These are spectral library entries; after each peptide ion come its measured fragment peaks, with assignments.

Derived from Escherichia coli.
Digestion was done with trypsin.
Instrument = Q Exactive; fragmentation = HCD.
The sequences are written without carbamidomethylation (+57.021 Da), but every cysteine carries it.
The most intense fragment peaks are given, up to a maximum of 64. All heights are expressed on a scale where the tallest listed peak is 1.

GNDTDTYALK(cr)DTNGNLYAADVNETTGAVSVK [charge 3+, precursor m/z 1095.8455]
129.10 0.138 = y1-H2O;
130.09 0.232 = y1-NH3;
136.08 0.783 = imm. Y;
147.11 0.439 = y1;
152.11 0.752;
172.07 0.153 = b2;
187.11 0.125 = int. VS;
207.11 0.123 = int. YA-CO;
217.08 0.173 = int. DT;
235.11 0.197 = int. YA;
244.09 0.122 = int. NE;
246.18 0.189 = y2;
258.11 0.152 = int. AAD;
287.10 0.244 = b3;
310.21 0.110 = int. LK(cr);
312.15 0.130 = int. K(cr)D;
333.21 0.980 = y3;
370.14 0.124 = b4-H2O;
371.12 0.112 = b4-NH3;
388.15 0.213 = b4;
400.18 0.124 = int. ADVN;
413.20 0.103 = int. K(cr)DT;
421.17 0.138 = int. YAAD;
432.28 0.371 = y4;
483.22 0.114;
485.16 0.129 = b5-H2O;
486.15 0.114 = b5-NH3;
503.17 0.238 = b5;
503.32 0.139 = y5;
560.34 0.445 = y6;
598.24 0.103;
604.22 0.191 = b6;
615.27 0.126;
616.26 0.243;
661.39 0.419 = y7;
699.30 0.171;
732.24 0.122;
749.27 0.130 = b7-H2O;
750.26 0.121 = b7-NH3;
762.44 0.570 = y8;
767.28 0.263 = b7;
794.38 0.110;
803.28 0.141;
811.40 0.117;
812.38 0.175;
820.31 0.160 = b8-H2O;
821.30 0.223 = b8-NH3;
838.32 0.229 = b8;
891.48 0.328 = y9;
916.37 0.107;
933.39 0.160 = b9-H2O;
934.39 0.163 = b9-NH3;
951.40 0.200 = b9;
988.51 0.116;
1005.52 1.000 = y10;
1097.55 0.142;
1104.59 0.377 = y11;
1130.51 0.130;
1147.53 0.164 = b10;
1219.62 0.670 = y12;
1290.66 0.660 = y13;
1344.67 0.108 = y14-NH3;
1361.69 0.665 = y14;
1524.75 0.379 = y15
Match probability: 90%

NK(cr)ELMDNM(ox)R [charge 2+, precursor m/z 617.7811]
129.10 0.016;
132.08 0.015;
138.09 0.011;
152.09 0.020;
152.11 1.000;
152.12 0.020;
157.13 0.041;
160.04 0.012;
175.12 0.075 = y1;
197.13 0.012;
225.12 0.064;
294.15 0.069 = b2-NH3;
298.18 0.015;
308.16 0.013;
311.17 0.302 = b2;
326.17 0.023;
336.16 0.017;
354.17 0.012;
372.20 0.060 = y3-CH4SO;
406.16 0.016;
421.25 0.018;
422.20 0.018 = b3-H2O;
423.19 0.035 = b3-NH3;
436.20 0.061 = y3;
440.21 0.134 = b3;
449.24 0.013;
487.23 0.069 = y4-CH4SO;
528.26 0.016;
551.22 0.074 = y4;
553.30 0.013 = b4;
581.34 0.073;
682.27 0.123 = y5;
684.25 0.011;
692.25 0.015;
731.35 0.205 = y6-CH4SO;
749.34 0.013;
770.07 0.010;
795.35 0.118 = y6;
796.34 0.044;
802.37 0.015;
842.38 0.072;
860.39 0.284 = y7-CH4SO;
870.37 0.020;
906.38 0.039 = y7-H2O;
924.39 0.159 = y7;
926.41 0.012;
934.37 0.014;
980.71 0.011;
1066.50 0.016;
1130.50 0.014
Match probability: 99%

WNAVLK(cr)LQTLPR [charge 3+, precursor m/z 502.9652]
101.07 0.045 = imm. Q;
110.07 0.022;
120.08 0.049;
129.10 0.020;
130.07 0.052;
131.12 0.030;
132.08 0.050;
133.09 0.179;
140.14 0.024;
143.12 0.036 = int. AV-CO;
152.11 1.000;
155.10 0.020;
158.09 0.032 = y1-NH3;
159.09 0.234 = imm. W;
163.11 0.093;
167.06 0.029;
169.13 0.048;
170.06 0.061;
171.11 0.028 = int. AV;
175.12 0.089 = y1;
177.11 0.049;
186.09 0.026 = int. NA;
214.10 0.053;
242.15 0.029 = int. LQ;
255.15 0.156 = y2-NH3;
272.17 0.175 = y2;
282.22 0.051 = int. LK(cr)-CO;
284.10 0.086 = b2-NH3;
285.16 0.070 = int. NAV;
298.68 0.052 = y5-H2O^2;
299.06 0.067;
301.13 0.098 = b2;
310.12 0.023;
310.21 0.074 = int. LK(cr);
325.19 0.025;
338.11 0.021;
355.14 0.046 = b3-NH3;
372.17 0.159 = b3;
385.26 0.083 = y3;
398.24 0.028 = int. NAVL;
409.28 0.020 = int. VLK(cr);
415.03 0.022;
426.21 0.062;
443.24 0.034 = a4;
454.21 0.069 = b4-NH3;
471.24 0.066 = b4;
485.25 0.025;
486.30 0.361 = y4;
539.30 0.025;
567.29 0.052 = b5-NH3;
579.33 0.024;
584.32 0.093 = b5;
596.35 0.089 = y5-H2O;
597.34 0.133 = y5-NH3;
601.34 0.026;
614.36 0.296 = y5;
692.41 0.033;
709.44 0.044 = y6-H2O;
710.43 0.039 = y6-NH3;
727.45 0.201 = y6;
763.41 0.030 = b6-NH3;
841.47 0.035;
923.57 0.037 = y7;
1036.66 0.028 = y8
Match probability: 99%